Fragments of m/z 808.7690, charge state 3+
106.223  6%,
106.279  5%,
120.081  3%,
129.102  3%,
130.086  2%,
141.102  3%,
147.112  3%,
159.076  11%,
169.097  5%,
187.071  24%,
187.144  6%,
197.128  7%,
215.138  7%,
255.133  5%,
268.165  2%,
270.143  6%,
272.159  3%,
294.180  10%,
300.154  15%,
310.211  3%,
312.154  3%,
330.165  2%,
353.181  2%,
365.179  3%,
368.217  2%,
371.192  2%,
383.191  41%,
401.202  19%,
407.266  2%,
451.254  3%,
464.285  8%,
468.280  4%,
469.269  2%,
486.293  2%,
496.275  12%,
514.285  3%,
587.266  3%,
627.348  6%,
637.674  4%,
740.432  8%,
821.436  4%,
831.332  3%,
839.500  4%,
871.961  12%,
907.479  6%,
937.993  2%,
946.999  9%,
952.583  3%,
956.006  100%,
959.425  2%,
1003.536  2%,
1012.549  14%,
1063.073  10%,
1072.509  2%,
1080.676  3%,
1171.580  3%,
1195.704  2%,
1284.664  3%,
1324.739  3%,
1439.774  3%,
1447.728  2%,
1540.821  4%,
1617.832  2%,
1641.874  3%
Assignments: y1 +K (147.112) | y2 +F (294.180) | y3 +L (407.266) | y4 +G (464.285) | y5 +Y (627.348) | y6 +L (740.432) | y7 +V (839.500) | y8 +L (952.583) | y9 +K (1080.676) | y10 +D (1195.704) | y11 +E (1324.739) | y12 +D (1439.774) | y13 +T (1540.821) | y14 +T (1641.874) | y14^2 (821.436) | y15^2 +T (871.961) | y16^2 +A (907.479) | y17^2 +P (956.006) | y18^2 +L (1012.549) | y19^2 +T (1063.073) | b2 +DA (187.071) | b3 +L (300.154) | b4 +T (401.202) | b5 +L (514.285) | y1-H2O (129.102) | y1-NH3 (130.086) | y8-NH3^2 (468.280) | y17-H2O^2 (946.999) | y18-H2O^2 (1003.536) | b4-H2O (383.191) | b5-H2O (496.275) | a2 (159.076) | a3 (272.159) | a5 (486.293) | int(PA-CO) (141.102) | int(PA) (169.097) | int(LT-CO) (187.144) | int(LT-H2O) (197.128) | int(LT) (215.138) | int(PAT) (270.143) | int(PATT) (371.192) | int(PATTTD) (587.266) | Imm-F (120.081)
Peptide candidates:
1. DALTLPATTTDEDKLVLYGLFK (almost certain, 99%)
Modifications: none
Calculated monoisotopic mass: 2423.2836 Da
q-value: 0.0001
Measured neutral mass: 2423.285 Da

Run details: organism=Marchantia polymorpha. Experimental condition: run type: fraction series; material: thallus with rhizoids; pooled conditions: Tak-1, Tak-2, Mpfer-1, Mpmri-1; extract: strong cation exchange fractionation; fraction: SCX fraction 7. Cleavage enzyme: trypsin. Peptides were fragmented with HCD and the spectra were recorded on Q Exactive Plus.